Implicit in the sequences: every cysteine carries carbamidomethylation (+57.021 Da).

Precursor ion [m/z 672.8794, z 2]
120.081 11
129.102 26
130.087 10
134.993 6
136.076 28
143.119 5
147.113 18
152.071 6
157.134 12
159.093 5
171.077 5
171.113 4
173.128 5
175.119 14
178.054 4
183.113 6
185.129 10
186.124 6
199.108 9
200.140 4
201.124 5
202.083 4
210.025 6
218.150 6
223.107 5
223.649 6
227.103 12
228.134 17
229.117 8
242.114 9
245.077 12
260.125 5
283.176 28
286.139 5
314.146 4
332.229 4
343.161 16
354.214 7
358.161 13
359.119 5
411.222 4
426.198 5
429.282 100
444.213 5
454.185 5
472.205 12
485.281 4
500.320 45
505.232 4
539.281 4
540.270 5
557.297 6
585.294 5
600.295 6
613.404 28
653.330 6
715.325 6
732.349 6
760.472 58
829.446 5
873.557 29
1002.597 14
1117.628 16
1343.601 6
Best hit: GGLDELFIAPGKK - 99%
Mods: none
Precursor mass error: -0.5 ppm
Share of listed intensity explained: 72%
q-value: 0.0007
Protein match: rRNA 2'-O-methyltransferase fibrillarin (NOP1, P15646)
Location: 157-169
Protein's organism: Saccharomyces cerevisiae
Observed mass: 1343.744 Da
Peptide ends: one end was not made by the enzyme
Residues the ladder does not order: G1-L3, G11-K12
Annotated peaks:
mz,ion
429.282,y4
760.472,y7
500.320,y5
873.557,y8
613.404,y6
283.176,int(PGK)
129.102,y1-H2O
147.113,y1
228.134,b3
1117.628,y10
343.161,b4
1002.597,y9
358.161,int(LDE)
157.134,int(IA-CO)
245.077,int(DE)
472.205,b5
120.081,Imm-F
185.129,int(IA)
130.087,y1-NH3
229.117,int(LD)
354.214,int(APGK)
186.124,int(GK)
557.297,a6
201.124,int(LD-CO)
143.119,int(GL-CO)
585.294,b6
286.139,int(GLD)
444.213,a5
200.140,a3
505.232,int(DELF)
171.113,int(GL)
332.229,y3

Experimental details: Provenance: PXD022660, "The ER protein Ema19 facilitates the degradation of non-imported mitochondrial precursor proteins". Organisms in this study: Chlamydomonas reinhardtii and Saccharomyces cerevisiae. Conditions of this sample: material: cell lysate; medium: full medium with 2% glucose; extract: GFP-Trap co-immunoprecipitation, on-bead tryptic digest. Proteins were digested with trypsin. Mass spectrometer used: Q Exactive HF. Processing: isotope clusters collapsed and converted to charge 1; other peaks left as measured.